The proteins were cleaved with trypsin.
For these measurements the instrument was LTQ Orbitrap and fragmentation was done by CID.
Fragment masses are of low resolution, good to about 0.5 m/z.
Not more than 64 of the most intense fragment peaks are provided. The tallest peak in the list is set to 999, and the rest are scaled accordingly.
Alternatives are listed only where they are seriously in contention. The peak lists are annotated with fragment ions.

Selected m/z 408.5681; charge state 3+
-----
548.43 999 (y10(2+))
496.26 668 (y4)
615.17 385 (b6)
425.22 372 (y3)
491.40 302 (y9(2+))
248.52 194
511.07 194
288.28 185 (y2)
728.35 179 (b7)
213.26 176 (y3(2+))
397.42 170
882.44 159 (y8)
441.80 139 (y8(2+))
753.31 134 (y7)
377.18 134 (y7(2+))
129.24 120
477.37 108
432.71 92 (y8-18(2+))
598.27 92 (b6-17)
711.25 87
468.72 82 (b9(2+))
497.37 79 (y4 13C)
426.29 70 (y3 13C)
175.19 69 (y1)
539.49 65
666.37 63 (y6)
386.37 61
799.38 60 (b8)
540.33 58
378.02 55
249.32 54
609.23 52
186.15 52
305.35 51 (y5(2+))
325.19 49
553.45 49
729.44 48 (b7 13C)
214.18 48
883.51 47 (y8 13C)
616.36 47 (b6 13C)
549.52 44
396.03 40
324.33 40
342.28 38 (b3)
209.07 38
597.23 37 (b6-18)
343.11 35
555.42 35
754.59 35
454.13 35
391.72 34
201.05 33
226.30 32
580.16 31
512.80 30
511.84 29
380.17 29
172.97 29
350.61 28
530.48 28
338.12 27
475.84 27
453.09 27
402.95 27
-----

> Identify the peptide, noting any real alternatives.
KNVESGIAHIR
Confidence: secure, 99%

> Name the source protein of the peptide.
Small ribosomal subunit protein uS11 (rpsK, A0A2T5IP70), residues 13 to 23.

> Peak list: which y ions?
y1, y2, y3, y4, y5, y6, y7, y8, y9 and y10.